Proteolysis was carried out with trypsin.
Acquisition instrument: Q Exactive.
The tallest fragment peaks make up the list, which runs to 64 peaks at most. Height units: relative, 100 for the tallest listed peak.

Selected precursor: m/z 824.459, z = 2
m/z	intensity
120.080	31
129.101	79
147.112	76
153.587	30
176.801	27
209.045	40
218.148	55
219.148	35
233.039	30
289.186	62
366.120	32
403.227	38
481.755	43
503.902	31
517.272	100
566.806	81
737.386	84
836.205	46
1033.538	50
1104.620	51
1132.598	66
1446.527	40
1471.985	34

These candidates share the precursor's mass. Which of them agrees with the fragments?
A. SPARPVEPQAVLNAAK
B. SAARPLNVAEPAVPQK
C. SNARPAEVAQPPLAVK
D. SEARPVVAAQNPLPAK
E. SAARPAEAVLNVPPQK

Chosen: A (SPARPVEPQAVLNAAK).

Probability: 0.99
Annotated peaks:
129.101: y1-H2O
147.112: y1
218.148: y2
289.186: y3
403.227: y4
481.755: b9++
517.272: b10++
566.806: b11++
737.386: b7
1033.538: b10
1132.598: b11